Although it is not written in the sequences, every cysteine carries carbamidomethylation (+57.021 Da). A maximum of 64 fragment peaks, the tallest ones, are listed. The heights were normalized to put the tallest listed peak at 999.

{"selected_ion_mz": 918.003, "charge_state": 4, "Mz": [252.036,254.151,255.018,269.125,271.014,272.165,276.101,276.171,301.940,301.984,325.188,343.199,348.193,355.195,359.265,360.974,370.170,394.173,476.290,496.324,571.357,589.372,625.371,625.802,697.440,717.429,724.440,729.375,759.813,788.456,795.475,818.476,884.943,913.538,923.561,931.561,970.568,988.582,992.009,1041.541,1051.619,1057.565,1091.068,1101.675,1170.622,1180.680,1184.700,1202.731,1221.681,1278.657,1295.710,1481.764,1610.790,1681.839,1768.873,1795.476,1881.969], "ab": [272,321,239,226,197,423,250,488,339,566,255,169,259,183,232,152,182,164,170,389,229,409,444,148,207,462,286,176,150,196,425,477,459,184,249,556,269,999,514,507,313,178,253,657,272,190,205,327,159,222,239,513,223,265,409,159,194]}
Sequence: SLFKLQTLGLTQGTVVTISAEGEDEQKAVEHLVK - 50%; else SLFKLQTLGLTQGTVVTLSAEGEDEQKAVEHLVK - 50%
Leucine and isoleucine cannot be told apart here.
Neutral mass: 3667.983 Da
Explained peaks, taking the likeliest candidate: 988.582: b9; 1101.675: b10; 931.561: b8; 992.009: y18^2; 1481.764: y13; 1041.541: y19^2; 276.171: FK internal; 818.476: b7; 717.429: b6; 884.943: y16^2; 625.371: y5; 795.475: y7; 1768.873: y16; 589.372: b5; 496.324: y4; 1202.731: b11; 1051.619: y9; 724.440: y6; 970.568: b9-H2O; 1681.839: y15; 348.193: b3; 325.188: LQT-H2O internal; 1091.068: y20^2; 923.561: y8; 1295.710: y11; 359.265: y3; 571.357: b5-H2O; 1610.790: y14; 1278.657: y11-NH3; 1184.700: b11-H2O; 1881.969: y17; 1180.680: y10; 913.538: b8-H2O; 476.290: b4; 343.199: LQT internal

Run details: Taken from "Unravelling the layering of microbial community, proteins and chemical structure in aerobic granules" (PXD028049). Conditions of this sample: organism: microbial community (aerobic granular sludge); extract: cation exchange resin layer extraction, protein. Protease used: trypsin. The instrument was Q Exactive HF.